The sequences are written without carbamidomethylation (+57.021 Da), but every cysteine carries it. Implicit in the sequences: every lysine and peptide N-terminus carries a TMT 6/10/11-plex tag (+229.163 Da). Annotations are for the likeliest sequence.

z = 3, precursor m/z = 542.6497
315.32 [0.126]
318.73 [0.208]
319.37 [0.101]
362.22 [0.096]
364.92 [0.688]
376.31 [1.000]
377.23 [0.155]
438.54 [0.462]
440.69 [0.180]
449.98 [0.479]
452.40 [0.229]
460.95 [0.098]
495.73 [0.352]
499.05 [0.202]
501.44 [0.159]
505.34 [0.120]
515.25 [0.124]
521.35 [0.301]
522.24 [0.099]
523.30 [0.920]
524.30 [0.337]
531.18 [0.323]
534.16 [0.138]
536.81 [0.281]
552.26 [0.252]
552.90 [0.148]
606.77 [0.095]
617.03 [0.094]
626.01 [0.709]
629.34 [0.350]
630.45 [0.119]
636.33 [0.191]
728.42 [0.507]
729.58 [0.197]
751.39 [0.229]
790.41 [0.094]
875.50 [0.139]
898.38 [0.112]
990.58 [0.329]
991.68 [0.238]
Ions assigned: 376.31 [y(1)], 523.30 [y(2)], 636.33 [y(3)], 318.73 [y(3)++], 751.39 [y(4)], 898.38 [y(5)], 449.98 [y(5)++], 501.44 [b(3)], 629.34 [b(4)], 315.32 [b(4)++], 728.42 [b(5)], 364.92 [b(5)++], 875.50 [b(6)], 438.54 [b(6)++], 990.58 [b(7)], 495.73 [b(7)++], 552.26 [b(8)++], 626.01 [b(9)++], 505.34 [y(2)-H2O], 440.69 [y(5)-H2O++], 617.03 [b(9)-H2O++], 536.81 [p-H2O+++], 377.23 [y(1) 13C], 524.30 [y(2) 13C], 630.45 [b(4) 13C], 729.58 [b(5) 13C], 991.68 [b(7) 13C]
Candidate sequences:
1. TAVQVFDLM[Oxidation]K, very high, 99%
Formula: C68[13C]8H126N14[15N]2O20S
Mass error: +0.5 ppm
Share of listed intensity explained: 81%
Backbone bonds with an ion: 7 of 9
Precursor neutral mass: 1624.927 Da
Stretches of unproven order: T1-V3

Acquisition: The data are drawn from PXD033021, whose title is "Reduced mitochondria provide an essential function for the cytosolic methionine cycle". Sample from Paratrimastix pyriformis. Sample details: material: cells; tmt channels: differential centrifugation subcellular fractions (LOPIT). The protease here was trypsin. The instrument in this experiment was Orbitrap Fusion; ions were fragmented by CID. MS2 resolution: low (0.5 m/z tolerance).